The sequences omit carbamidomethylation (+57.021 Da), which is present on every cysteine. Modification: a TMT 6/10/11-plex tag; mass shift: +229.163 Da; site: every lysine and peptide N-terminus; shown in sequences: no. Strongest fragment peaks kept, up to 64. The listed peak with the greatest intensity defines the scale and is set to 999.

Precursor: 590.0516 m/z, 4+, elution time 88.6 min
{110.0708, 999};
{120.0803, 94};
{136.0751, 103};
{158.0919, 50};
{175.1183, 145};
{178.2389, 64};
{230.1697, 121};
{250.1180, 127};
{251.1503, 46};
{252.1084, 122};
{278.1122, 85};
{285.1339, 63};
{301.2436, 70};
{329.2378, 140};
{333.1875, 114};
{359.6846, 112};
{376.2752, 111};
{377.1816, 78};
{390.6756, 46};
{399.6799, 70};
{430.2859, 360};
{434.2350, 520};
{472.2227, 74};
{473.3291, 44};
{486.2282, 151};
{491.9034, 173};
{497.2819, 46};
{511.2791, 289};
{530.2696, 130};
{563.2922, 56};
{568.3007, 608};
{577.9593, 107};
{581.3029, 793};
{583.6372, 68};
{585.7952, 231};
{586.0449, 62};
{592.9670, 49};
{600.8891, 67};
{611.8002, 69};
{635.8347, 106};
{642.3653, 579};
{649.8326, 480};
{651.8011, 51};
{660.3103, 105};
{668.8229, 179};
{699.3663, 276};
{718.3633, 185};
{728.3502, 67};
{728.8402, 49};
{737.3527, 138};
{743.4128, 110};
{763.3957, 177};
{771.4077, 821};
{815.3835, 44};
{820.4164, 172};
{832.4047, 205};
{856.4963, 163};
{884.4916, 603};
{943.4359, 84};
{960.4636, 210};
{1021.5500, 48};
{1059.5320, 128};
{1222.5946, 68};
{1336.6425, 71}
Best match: VTPDELHNYVQNHFTSAR (99%)
Modified residues: only the fixed ones
Elemental formula: C101[13C]4H158N29[15N]O32
Precursor error: +0.4 ppm
Cleavages seen: 15 of 17
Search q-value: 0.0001
Source protein: Ubiquinol-cytochrome c reductase core protein 2 (UQCRC2, A0ABI7YQ76)
Residues: 200-217
Taxon: Felis catus
Measured neutral mass: 2356.177 Da
Stretches of unproven order: P3-D4, S16-A17
Peak identities: {"110.07": "imm H", "120.08": "imm F", "136.08": "imm Y", "158.09": "y1-NH3", "175.12": "y1", "230.17": "whole tag", "250.12": "int NY-CO", "251.15": "int LH", "252.11": "int HN", "278.11": "int NY", "285.13": "int HF", "301.24": "a1", "329.24": "b1", "333.19": "y3", "359.68": "y6++", "377.18": "int NYV", "430.29": "b2", "434.24": "y4", "472.22": "y8-NH3++", "491.90": "y12+++", "511.28": "b7++", "530.27": "y9++", "563.29": "y5-H2O", "568.30": "b8++", "581.30": "y5", "585.80": "p-NH3++++", "586.04": "p-NH3++++ isotope", "592.97": "b13+++", "611.80": "y10++", "642.37": "b4", "649.83": "b9++", "660.31": "y11-NH3++", "668.82": "y11++", "699.37": "b10++", "718.36": "y6", "728.84": "y12-NH3++", "737.35": "y12++", "743.41": "a5", "763.40": "b11++", "771.41": "b5", "815.38": "y7-NH3", "820.42": "b12++", "832.40": "y7", "856.50": "a6", "884.49": "b6", "943.44": "y8-NH3", "960.46": "y8", "1021.55": "b7", "1059.53": "y9", "1222.59": "y10", "1336.64": "y11"}

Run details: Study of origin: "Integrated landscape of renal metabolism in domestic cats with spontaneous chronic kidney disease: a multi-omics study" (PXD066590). The sample material stems from Felis catus. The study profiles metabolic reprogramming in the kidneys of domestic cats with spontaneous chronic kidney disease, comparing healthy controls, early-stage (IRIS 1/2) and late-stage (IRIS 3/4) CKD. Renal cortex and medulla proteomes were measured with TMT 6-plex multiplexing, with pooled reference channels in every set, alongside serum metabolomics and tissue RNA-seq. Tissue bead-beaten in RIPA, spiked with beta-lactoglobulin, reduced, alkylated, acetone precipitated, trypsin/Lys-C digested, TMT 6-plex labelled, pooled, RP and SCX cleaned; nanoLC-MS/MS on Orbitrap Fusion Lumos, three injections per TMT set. Sample conditions: material: kidney medulla. The sample was digested using trypsin. What were the spectra measured on? Orbitrap Fusion Lumos.